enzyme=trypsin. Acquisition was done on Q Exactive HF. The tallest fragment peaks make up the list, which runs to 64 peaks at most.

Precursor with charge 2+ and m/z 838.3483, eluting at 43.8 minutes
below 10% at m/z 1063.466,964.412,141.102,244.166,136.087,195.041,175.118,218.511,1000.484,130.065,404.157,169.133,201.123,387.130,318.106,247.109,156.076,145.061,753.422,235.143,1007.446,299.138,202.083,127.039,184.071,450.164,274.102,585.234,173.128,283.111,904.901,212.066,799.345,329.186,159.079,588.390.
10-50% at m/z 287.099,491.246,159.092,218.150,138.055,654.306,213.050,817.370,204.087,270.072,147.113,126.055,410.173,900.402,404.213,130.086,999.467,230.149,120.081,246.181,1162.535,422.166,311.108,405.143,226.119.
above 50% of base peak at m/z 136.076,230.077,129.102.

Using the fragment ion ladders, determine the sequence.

The precursor sits at m/z 838.3483 with charge 2+, so the neutral mass is 1674.682 Da.

y ions read from the C-terminal end; the starting point is water plus a proton (19.018):
y1 147.113: +128.095 = K
y2 218.150: +71.037 = A
y ion 404.213: +186.063 = tentatively W, or A + D, or E + G, order unknown
y ion 491.246: +87.033 = S
y ion 654.306: +163.060 = Y
y ion 817.370: +163.064 = Y
y ion 964.412: +147.042 = M(+15.99)
y ion 1063.466: +99.054 = V
Between the last y ion and the whole peptide (MH+): 612.22 = an unresolved gap

The b ladder begins at 1.007 (a proton) and is read from the N-terminus:
b2 230.077: +229.070 = tentatively D + N, order unknown
b3 287.099: +57.022 = G
b4 450.164: +163.065 = Y

Joining the ladders at b 450.164 and y 1063.466: 163.07 = Y

Partial sequence: {229.070}GYYVM[+15.9949]YYS{186.063}AK.

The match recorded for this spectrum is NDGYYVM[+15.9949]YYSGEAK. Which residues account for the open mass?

229.070: ND, 229.070 by calculation
186.063: GE, 186.064 by calculation
Calculated mass 1674.687 Da; observed 1674.682 Da.

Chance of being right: 99%
Identified fragments: y1-H2O (129.102), y1-NH3 (130.086), Y immonium (136.076), int(SG) (145.061), y1 (147.113), y2-NH3 (201.123), a2 (202.083), b2-H2O (212.066), b2-NH3 (213.050), y2 (218.150), b2 (230.077), int(VM[+15.9949]) (247.109), b3-NH3 (270.072), int(SGE) (274.102), int(M[+15.9949]Y-CO) (283.111), b3 (287.099), int(M[+15.9949]Y) (311.108), y3-H2O (329.186), y4 (404.213), int(YVM[+15.9949]) (410.173), a4 (422.166), b4 (450.164), y5 (491.246), y6 (654.306), y7 (817.370), y8 (964.412), y9 (1063.466), y10-CH4SO (1162.535)